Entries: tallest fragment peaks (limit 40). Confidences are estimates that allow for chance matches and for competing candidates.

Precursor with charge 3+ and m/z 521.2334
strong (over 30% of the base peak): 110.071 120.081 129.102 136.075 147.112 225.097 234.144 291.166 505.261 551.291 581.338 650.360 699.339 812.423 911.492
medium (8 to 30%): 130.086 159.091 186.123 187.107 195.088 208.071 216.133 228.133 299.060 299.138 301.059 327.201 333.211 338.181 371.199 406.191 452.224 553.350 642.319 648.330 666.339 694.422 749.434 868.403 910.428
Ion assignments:
129.10 → y1-H2O
120.08 → imm(F)
147.11 → y1
234.14 → y2
130.09 → y1-NH3
910.43 → y7
648.33 → y5
333.21 → y3
159.09 → imm(W)
216.13 → y2-H2O
Suggested sequence: M[Oxidation]SSDSKFDWEVSK, 0.90
PTMs: oxidation on M1
Elemental formula: C67H100N16O25S
Monoisotopic mass: 1560.6766 Da
Intensity explained: 27%
Backbone bonds with an ion: 5 of 12
Observed mass: 1560.678 Da
Order taken from the database: M1-K6, F7-D8, W9-E10

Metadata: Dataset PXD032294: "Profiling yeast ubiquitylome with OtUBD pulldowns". In terms of species, the sample is from Saccharomyces cerevisiae. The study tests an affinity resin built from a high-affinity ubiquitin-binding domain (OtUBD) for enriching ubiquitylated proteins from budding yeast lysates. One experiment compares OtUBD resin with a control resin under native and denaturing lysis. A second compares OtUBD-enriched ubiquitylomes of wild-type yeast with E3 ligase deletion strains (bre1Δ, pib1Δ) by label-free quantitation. Experimental condition: material: whole cell lysate, affinity pulldown eluate; medium: YPD; time: mid-exponential phase. Digested with trypsin. MS/MS acquired on Q Exactive.